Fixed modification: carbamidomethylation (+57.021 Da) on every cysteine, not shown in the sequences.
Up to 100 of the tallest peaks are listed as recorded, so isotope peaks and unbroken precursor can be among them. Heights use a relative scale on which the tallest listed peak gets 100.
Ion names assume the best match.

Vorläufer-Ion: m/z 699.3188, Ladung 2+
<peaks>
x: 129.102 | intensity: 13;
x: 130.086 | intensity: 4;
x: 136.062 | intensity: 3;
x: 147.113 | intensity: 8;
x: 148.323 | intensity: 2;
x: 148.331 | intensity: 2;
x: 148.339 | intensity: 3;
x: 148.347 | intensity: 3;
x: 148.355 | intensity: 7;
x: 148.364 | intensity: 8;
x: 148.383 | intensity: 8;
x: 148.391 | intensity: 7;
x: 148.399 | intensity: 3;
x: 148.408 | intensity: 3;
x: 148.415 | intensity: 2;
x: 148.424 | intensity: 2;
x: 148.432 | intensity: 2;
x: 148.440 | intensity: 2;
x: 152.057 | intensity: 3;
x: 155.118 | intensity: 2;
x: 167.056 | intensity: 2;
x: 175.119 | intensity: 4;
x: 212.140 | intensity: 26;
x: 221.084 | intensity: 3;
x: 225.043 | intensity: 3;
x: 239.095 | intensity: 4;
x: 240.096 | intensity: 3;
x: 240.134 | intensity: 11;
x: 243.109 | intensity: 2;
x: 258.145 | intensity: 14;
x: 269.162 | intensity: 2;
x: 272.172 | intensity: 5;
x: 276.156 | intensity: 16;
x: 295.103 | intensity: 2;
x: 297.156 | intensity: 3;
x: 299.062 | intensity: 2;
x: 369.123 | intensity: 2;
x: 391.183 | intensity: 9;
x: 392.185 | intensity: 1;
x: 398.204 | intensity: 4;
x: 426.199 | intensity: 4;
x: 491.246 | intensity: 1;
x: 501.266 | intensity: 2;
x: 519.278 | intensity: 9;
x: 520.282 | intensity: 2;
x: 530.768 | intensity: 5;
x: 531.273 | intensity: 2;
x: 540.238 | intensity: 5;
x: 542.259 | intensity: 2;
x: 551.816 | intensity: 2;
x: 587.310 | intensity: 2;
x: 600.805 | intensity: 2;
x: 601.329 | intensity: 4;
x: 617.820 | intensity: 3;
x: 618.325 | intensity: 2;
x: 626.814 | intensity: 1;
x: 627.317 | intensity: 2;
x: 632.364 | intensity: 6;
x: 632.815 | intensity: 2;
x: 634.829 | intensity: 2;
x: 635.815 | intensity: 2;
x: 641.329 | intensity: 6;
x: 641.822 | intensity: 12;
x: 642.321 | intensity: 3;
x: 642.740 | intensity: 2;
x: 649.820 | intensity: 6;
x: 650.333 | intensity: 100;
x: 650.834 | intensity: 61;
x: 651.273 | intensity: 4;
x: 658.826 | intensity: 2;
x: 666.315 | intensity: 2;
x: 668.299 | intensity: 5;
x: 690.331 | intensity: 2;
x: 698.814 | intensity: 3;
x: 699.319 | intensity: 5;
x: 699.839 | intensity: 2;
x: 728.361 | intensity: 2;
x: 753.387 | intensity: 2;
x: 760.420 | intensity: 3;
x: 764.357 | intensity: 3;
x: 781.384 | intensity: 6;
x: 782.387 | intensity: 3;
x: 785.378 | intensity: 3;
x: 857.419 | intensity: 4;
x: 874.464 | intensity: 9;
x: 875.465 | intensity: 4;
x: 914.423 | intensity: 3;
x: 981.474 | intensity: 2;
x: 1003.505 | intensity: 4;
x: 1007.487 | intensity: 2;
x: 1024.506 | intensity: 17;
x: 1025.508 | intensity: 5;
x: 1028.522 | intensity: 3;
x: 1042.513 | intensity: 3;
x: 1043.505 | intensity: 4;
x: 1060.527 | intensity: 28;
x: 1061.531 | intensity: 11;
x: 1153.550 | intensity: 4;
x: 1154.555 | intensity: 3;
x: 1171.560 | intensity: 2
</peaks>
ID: no peptide assigned
Measured neutral mass: 1396.623 Da

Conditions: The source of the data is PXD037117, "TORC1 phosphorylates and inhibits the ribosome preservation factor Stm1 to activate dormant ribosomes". Organisms in this study: Saccharomyces cerevisiae and Homo sapiens. Recorded for this sample: extract: phosphopeptides (Fe(III)-IMAC enrichment). Run on Orbitrap Fusion Lumos.